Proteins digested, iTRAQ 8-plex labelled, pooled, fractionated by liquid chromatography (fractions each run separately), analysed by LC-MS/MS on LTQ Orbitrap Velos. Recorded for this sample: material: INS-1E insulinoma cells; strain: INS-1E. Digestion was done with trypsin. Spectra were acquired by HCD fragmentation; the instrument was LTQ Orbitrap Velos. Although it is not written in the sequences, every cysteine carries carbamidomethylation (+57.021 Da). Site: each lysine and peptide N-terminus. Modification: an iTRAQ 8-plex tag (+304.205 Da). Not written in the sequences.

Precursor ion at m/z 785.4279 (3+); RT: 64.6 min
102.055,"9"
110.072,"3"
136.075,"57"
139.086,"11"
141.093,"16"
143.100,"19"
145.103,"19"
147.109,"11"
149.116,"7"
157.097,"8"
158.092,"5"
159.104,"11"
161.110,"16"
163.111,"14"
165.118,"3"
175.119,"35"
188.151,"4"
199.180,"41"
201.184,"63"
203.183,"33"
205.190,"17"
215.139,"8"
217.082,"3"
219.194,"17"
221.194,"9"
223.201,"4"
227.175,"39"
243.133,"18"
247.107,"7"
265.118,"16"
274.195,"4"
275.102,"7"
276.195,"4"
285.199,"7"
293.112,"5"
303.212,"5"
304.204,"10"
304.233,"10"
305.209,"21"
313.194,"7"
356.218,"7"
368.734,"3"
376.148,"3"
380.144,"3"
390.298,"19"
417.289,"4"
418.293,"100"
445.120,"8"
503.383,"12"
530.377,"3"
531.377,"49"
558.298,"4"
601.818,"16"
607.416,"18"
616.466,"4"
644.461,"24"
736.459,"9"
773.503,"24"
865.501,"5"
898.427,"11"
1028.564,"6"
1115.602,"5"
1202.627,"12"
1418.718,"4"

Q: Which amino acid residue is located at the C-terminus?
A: Arginine, written R.

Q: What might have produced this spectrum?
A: LLLEYTDSSYEEKR
Certainty: near certain, 99%

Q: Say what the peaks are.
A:
m/z 175.119: y1
m/z 607.416: y2
m/z 736.459: y3
m/z 368.734: y3^2+
m/z 865.501: y4
m/z 1028.564: y5
m/z 1115.602: y6
m/z 558.298: y6^2+
m/z 1202.627: y7
m/z 601.818: y7^2+
m/z 1418.718: y9
m/z 418.293: b1
m/z 531.377: b2
m/z 644.461: b3
m/z 773.503: b4
m/z 158.092: y1-NH3
m/z 390.298: a1
m/z 503.383: a2
m/z 616.466: a3
m/z 199.180: internal LL-CO
m/z 215.139: internal LE-CO
m/z 217.082: internal TD
m/z 227.175: internal LL
m/z 243.133: internal LE
m/z 247.107: internal YT-H2O
m/z 265.118: internal YT
m/z 275.102: internal EY-H2O
m/z 293.112: internal EY
m/z 356.218: internal LLE
m/z 380.144: internal YTD
m/z 102.055: imm E
m/z 136.075: imm Y
m/z 305.209: cleaved tag

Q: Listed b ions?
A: b1, b2, b3 and b4.

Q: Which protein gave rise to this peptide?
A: Glutathione S-transferase Mu 4 (Gstm4, Q5BK56, Rattus norvegicus), residues 19 to 32; the same sequence is also encoded elsewhere (other genes: 6).